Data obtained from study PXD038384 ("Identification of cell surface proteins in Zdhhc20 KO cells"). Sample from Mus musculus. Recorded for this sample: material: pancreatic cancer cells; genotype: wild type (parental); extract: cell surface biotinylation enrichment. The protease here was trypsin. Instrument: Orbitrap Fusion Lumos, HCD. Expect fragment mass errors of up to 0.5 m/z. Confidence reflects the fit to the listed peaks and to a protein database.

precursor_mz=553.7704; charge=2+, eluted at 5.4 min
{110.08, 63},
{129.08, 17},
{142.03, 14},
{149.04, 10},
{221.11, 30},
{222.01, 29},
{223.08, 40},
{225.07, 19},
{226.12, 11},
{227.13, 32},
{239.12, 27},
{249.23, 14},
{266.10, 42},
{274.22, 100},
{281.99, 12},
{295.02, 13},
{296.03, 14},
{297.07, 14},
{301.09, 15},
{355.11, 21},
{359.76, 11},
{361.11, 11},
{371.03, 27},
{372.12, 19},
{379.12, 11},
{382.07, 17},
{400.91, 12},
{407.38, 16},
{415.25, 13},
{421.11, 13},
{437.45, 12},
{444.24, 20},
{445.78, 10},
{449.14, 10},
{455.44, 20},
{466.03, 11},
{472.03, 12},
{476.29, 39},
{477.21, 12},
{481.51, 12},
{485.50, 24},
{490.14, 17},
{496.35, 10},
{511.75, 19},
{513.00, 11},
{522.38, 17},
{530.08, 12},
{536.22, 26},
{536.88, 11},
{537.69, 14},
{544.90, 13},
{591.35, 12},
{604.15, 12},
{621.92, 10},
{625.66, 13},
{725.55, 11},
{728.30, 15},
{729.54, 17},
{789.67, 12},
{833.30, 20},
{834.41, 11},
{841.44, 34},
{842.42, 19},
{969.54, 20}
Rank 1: HQIHDSDVR
Confidence in the match: high, 99%
Competing matches: n/a
Modifications: none | Chemical formula: C45H71N17O16 | Calculated monoisotopic mass: 1105.5265 Da | Share of listed intensity explained: 30% | Cleavages seen: 6 of 8
Ions assigned: 274.22 y2 | 476.29 y4 | 591.35 y5 | 728.30 y6 | 841.44 y7 | 969.54 y8 | 485.50 y8^2 | 266.10 b2 | 379.12 b3 | 833.30 b7 | 544.90 precursor-H2O^2 | 477.21 y4 iso1 | 834.41 b7 iso1 | 842.42 y7 iso1